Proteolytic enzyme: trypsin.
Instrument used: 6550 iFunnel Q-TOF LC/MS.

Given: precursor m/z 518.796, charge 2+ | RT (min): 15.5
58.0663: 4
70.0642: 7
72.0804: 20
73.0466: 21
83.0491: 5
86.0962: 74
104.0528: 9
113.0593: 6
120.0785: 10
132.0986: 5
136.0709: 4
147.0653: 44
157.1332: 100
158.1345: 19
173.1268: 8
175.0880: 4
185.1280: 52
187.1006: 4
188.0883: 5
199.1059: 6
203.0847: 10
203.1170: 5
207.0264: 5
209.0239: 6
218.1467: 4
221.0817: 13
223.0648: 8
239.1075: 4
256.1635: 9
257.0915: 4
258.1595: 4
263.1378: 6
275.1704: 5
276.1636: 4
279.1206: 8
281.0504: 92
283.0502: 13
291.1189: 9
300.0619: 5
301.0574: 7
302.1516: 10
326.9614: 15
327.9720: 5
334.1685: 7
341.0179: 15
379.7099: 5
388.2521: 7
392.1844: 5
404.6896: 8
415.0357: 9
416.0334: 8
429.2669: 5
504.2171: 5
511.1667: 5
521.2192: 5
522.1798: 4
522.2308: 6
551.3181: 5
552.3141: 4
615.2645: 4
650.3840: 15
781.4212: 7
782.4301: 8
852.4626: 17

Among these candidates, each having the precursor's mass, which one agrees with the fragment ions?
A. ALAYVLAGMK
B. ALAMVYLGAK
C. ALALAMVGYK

B.

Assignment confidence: 99%
Labelled peaks: 218.1467 (y2); 275.1704 (y3); 388.2521 (y4); 551.3181 (y5); 276.1636 (y5(2+)); 650.3840 (y6); 781.4212 (y7); 852.4626 (y8); 185.1280 (b2); 256.1635 (b3); 157.1332 (a2); 175.0880 (int(AM-CO)); 203.0847 (int(AM)); 263.1378 (int(VY)); 302.1516 (int(AMV)); 72.0804 (immonium V); 86.0962 (immonium L/I); 104.0528 (immonium M); 158.1345 (a2 iso1)